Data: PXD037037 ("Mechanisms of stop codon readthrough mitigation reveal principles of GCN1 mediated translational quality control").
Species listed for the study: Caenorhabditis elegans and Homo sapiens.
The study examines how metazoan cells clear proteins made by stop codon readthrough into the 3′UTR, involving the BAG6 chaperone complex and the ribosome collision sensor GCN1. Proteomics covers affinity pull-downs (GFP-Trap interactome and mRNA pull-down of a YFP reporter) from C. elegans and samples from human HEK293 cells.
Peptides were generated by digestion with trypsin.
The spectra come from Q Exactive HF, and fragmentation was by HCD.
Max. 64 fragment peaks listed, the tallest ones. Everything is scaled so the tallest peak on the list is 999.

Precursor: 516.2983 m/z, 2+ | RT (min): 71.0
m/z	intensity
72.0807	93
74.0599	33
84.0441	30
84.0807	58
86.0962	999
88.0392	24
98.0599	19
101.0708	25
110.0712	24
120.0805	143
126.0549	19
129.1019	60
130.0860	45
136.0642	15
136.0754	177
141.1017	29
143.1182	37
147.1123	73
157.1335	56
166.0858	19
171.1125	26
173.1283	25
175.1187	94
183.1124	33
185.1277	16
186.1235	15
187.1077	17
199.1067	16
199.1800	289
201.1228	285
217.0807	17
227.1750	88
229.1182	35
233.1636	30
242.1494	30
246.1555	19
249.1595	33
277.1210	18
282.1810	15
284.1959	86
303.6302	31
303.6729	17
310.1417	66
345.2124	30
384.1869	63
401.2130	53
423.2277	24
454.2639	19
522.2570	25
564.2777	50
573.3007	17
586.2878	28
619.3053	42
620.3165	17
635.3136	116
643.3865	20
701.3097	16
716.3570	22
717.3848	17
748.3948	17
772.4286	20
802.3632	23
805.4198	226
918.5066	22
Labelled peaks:
175.1187  y1 +R
401.2130  y3 +PE
564.2777  y4 +Y
635.3136  y5 +A
748.3948  y6 +L
805.4198  y7 +G
918.5066  y8 +L
227.1750  b2 +LL
284.1959  b3 +G
384.1869  y3-NH3
199.1800  a2
143.1182  LG-CO internal
157.1335  LA-CO internal
171.1125  LG internal
185.1277  LA internal
242.1494  GLA internal
84.0441  imm. E-H2O
86.0962  imm. L/I
136.0754  imm. Y
Top hit: LLGLAYPER
Conf.: 0.99
Modified residues: none
Formula: C48H78N12O13
Calculated monoisotopic mass: 1030.5811 Da
Bonds covered: 7 of 8
Protein: ATP-binding cassette sub-family B member 10, mitochondrial (ABCB10, Q9NRK6)
Taxon: Homo sapiens
Stretches of unproven order: P7-E8